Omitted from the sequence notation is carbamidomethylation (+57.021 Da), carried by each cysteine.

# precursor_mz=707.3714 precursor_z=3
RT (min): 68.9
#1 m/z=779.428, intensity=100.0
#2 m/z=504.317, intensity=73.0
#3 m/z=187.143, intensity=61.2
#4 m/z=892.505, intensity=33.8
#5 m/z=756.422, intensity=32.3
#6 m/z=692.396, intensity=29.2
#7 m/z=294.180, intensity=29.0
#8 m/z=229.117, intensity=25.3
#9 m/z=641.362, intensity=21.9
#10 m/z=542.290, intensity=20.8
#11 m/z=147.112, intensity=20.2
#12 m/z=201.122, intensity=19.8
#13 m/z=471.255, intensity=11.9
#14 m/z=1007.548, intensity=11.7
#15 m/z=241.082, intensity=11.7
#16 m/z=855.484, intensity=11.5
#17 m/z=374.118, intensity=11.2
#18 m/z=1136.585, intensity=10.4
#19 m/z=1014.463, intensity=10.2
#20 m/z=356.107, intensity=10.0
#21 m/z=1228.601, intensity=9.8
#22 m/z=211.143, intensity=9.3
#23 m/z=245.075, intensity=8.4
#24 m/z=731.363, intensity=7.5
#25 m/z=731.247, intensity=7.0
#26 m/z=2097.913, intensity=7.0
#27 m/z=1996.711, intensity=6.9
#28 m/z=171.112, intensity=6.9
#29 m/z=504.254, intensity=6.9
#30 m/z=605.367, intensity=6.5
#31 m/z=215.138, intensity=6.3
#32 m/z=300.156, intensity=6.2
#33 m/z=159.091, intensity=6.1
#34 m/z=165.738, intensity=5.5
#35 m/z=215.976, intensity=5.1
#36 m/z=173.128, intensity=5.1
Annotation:
ion	m/z
y1 +K	147.11
y2 +F	294.18
y4 +PL	504.32
y5 +T	605.37
y6 +S	692.40
y7 +S	779.43
y8 +L	892.51
y10 +ED	1136.59
b2 +TI	215.14
b6	756.42
b7 +V	855.48
b10 +EED	1228.60
a2	187.14
int AV	171.11
int LS-28	173.13
int LS	201.12
int PL	211.14
int DI	229.12
int ED	245.08
int DIA	300.16
int EED-18	356.11
int EED	374.12
int IK(gg)D	471.26
int K(gg)DIA	542.29
Peptide candidates:
1) TIK(gg)DIAVEEDLSSTPLFK, strong
Formula: C94H154N22O33 | Calculated mass: 2119.1049 Da | Mass error: -5.9 ppm | Matched intensity: 84% | Bonds covered: 11 of 17 | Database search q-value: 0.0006 | Taxon: Mus musculus | Neutral mass: 2119.092 Da | Order not fixed by the main ion series: T1-I2, K3-A6, E9-D10, P15-L16

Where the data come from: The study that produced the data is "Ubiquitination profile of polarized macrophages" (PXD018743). This sample is of Mus musculus origin. Experimental condition: material: macrophages; treatment: lipopolysaccharide; extract: K-ε-GG ubiquitin remnant peptide enrichment. The peptides come from proteins digested with trypsin. The measurements used Q Exactive as the mass spectrometer and HCD for fragmentation.